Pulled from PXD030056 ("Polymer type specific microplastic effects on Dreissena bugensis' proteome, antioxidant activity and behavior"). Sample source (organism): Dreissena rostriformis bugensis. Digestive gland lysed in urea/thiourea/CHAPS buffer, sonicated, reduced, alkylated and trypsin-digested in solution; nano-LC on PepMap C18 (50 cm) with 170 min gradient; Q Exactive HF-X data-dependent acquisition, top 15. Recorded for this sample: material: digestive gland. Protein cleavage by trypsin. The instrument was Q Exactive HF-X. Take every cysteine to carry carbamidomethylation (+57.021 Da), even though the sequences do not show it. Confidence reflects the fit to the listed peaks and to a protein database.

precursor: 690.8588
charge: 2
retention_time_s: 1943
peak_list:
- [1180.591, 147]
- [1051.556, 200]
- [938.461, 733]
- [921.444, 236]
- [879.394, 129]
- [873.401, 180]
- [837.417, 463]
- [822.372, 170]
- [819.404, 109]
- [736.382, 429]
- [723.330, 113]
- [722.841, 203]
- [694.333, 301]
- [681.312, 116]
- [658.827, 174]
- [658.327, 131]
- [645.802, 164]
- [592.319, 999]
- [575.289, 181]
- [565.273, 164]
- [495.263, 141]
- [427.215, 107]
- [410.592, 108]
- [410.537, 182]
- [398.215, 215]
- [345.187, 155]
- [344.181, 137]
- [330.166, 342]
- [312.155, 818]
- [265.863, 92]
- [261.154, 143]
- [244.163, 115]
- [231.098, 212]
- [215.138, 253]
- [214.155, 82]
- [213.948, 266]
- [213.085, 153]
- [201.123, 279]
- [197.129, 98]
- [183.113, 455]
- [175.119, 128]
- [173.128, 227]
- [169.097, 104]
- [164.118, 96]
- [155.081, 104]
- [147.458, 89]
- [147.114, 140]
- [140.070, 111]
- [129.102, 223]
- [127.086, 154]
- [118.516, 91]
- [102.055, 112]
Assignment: VTEITTGSPPHNK, 99%
Mods: none | Molecular formula: C59H97N17O21 | Precursor error: -1.0 ppm | Intensity explained: 66% | Bond coverage: 10 of 12 | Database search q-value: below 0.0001 | From protein: Pyruvate carboxyltransferase domain-containing protein (DPMN_042806, A0A9D4CZA3) | Residues: 317-329 | Precursor neutral mass: 1379.703 Da | Residues the ladder does not order: V1-T2, G7-S8
Assignments:
102.06 → imm. E
129.10 → y1-H2O
147.11 → y1
173.13 → a2
183.11 → b2-H2O
197.13 → int. IT-H2O
201.12 → b2
213.09 → int. TE-H2O
215.14 → int. IT
231.10 → int. TE
261.15 → y2
312.16 → b3-H2O
330.17 → b3
344.18 → int. TEI
398.22 → y3
495.26 → y4
575.29 → y5-NH3
592.32 → y5
736.38 → y7
819.40 → y8-H2O
837.42 → y8
921.44 → y9-NH3
938.46 → y9
1051.56 → y10
1180.59 → y11